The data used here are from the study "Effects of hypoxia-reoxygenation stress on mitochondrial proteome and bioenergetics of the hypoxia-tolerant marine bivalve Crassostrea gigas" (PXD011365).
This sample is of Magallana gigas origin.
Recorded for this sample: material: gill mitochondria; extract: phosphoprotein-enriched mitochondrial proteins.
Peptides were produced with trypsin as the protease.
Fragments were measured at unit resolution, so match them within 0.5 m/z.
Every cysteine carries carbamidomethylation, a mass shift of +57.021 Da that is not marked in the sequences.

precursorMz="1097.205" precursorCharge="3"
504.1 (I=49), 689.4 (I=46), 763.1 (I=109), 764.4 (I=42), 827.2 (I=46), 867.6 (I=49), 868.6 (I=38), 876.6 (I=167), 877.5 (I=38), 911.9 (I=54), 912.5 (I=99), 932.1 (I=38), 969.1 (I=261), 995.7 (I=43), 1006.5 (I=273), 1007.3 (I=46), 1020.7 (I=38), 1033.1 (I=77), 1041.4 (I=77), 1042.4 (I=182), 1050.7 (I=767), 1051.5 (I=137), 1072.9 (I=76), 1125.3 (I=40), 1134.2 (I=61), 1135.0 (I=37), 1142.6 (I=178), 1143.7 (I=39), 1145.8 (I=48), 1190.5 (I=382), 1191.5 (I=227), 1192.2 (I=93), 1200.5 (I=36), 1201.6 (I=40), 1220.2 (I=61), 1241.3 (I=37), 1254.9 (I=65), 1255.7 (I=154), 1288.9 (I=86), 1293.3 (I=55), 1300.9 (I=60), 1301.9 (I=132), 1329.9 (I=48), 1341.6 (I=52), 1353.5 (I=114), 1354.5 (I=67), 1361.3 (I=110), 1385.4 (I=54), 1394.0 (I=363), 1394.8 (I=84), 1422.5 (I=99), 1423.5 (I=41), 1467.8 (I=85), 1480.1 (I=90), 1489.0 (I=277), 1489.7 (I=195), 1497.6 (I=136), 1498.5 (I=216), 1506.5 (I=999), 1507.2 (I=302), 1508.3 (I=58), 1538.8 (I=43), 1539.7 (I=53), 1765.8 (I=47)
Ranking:
  NAQPGTVIHPGQPQVQVANYPSPGYGQGPAPY	99%
Modified residues: none; Chemical formula: C148H217N41O45; Intensity explained: 64%; Backbone bonds with an ion: 15 of 31; Precursor neutral mass: 3288.593 Da; Stretches of unproven order: N1-Q3, P4-T6, V7-Q12, P13-V15, P21-S22, P23-Y25, P29-A30, P31-Y32
Assigned peaks:
504.1 (I=49) y5, 689.4 (I=46) y7, 763.1 (I=109) b15^2, 764.4 (I=42) b8-17, 827.2 (I=46) b16^2, 867.6 (I=49) b17-18^2, 868.6 (I=38) unknown, 876.6 (I=167) b17^2, 877.5 (I=38) unknown, 911.9 (I=54) b18^2, 912.5 (I=99) unknown, 932.1 (I=38) unknown, 969.1 (I=261) b19^2, 995.7 (I=43) unknown, 1006.5 (I=273) y10, 1007.3 (I=46) y10 isotope, 1020.7 (I=38) unknown, 1033.1 (I=77) unknown, 1041.4 (I=77) unknown, 1042.4 (I=182) unknown, 1050.7 (I=767) b20^2, 1051.5 (I=137) unknown, 1072.9 (I=76) unknown, 1125.3 (I=40) unknown, 1134.2 (I=61) unknown, 1135.0 (I=37) unknown, 1142.6 (I=178) b22^2, 1143.7 (I=39) unknown, 1145.8 (I=48) unknown, 1190.5 (I=382) y12, 1191.5 (I=227) y12 isotope, 1192.2 (I=93) unknown, 1200.5 (I=36) b12, 1201.6 (I=40) unknown, 1220.2 (I=61) unknown, 1241.3 (I=37) unknown, 1254.9 (I=65) unknown, 1255.7 (I=154) unknown, 1288.9 (I=86) unknown, 1293.3 (I=55) unknown, 1300.9 (I=60) unknown, 1301.9 (I=132) unknown, 1329.9 (I=48) b26^2, 1341.6 (I=52) unknown, 1353.5 (I=114) y13, 1354.5 (I=67) y13 isotope, 1361.3 (I=110) y26^2, 1385.4 (I=54) unknown, 1394.0 (I=363) b27^2, 1394.8 (I=84) unknown, 1422.5 (I=99) b28^2, 1423.5 (I=41) unknown, 1467.8 (I=85) y14, 1480.1 (I=90) y29-18^2 or y29-17^2, 1489.0 (I=277) y29^2, 1489.7 (I=195) unknown, 1497.6 (I=136) b30-18^2 or b30-17^2, 1498.5 (I=216) unknown, 1506.5 (I=999) b30^2, 1507.2 (I=302) unknown, 1508.3 (I=58) unknown, 1538.8 (I=43) y15, 1539.7 (I=53) unknown, 1765.8 (I=47) y17